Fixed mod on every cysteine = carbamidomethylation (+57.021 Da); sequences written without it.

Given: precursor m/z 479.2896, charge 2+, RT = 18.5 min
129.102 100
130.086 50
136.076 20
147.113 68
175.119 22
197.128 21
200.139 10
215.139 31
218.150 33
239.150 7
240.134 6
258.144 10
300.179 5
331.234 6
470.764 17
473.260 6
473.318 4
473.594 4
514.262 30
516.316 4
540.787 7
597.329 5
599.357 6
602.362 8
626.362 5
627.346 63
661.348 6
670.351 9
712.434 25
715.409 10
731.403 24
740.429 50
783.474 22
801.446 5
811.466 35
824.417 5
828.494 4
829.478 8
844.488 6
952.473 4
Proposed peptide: VREEILAK [0.70]
Observed mass: 956.565 Da
Marked peaks: 129.102 [y1-H2O]; 147.113 [y1]; 627.346 [b5]; 130.086 [y1-NH3]; 740.429 [b6]; 811.466 [b7]; 218.150 [y2]; 514.262 [b4]; 712.434 [a6]; 783.474 [a7]; 200.139 [y2-H2O]; 239.150 [b2-NH3]; 331.234 [y3]

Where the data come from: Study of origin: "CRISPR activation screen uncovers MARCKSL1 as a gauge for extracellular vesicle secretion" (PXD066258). Sampled organism(s): Homo sapiens. Proteins were proteolysed with trypsin. The fragmentation method was HCD.